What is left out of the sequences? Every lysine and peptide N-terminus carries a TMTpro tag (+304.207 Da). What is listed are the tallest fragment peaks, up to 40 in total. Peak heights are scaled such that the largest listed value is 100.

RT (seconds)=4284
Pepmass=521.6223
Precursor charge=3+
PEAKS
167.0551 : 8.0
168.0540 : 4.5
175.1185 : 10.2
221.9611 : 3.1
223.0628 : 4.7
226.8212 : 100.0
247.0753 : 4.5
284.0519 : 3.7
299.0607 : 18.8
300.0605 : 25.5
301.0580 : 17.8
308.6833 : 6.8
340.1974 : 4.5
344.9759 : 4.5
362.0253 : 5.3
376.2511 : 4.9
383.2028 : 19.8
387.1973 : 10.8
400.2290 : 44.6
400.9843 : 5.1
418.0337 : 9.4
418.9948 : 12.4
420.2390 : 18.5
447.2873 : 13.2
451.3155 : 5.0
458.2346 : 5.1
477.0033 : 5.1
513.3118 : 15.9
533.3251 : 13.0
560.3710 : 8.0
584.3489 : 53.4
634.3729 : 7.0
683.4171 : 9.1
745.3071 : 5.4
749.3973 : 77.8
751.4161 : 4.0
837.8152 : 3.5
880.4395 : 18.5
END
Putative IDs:
* DLTDMVAIPQR, 99%
Modified residues: only the fixed ones
Calculated monoisotopic mass: 1561.8459 Da
Precursor mass error: -0.5 ppm
Bond coverage: 9 of 10
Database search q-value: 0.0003
Stretches of unproven order: P9-Q10
Labelled peaks: y1 = 175.1185, y3 = 400.2290, y4 = 513.3118, y5 = 584.3489, y6 = 683.4171, b1 = 420.2390, b2 = 533.3251, b3 = 634.3729, b4 = 749.3973, b5 = 880.4395, y3-NH3 = 383.2028, internal-DM = 247.0753

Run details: organism=Bdellovibrio bacteriovorus HD100. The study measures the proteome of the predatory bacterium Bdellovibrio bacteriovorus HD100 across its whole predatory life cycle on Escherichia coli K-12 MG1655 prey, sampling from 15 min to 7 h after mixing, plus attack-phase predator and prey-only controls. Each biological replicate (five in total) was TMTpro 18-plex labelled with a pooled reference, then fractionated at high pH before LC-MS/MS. Sample details: strain: HD100 and K-12 MG1655; material: cell pellet; genotype: wild type; medium: Ca/HEPES buffer. Protease: trypsin. The spectra were recorded on Orbitrap Fusion Lumos.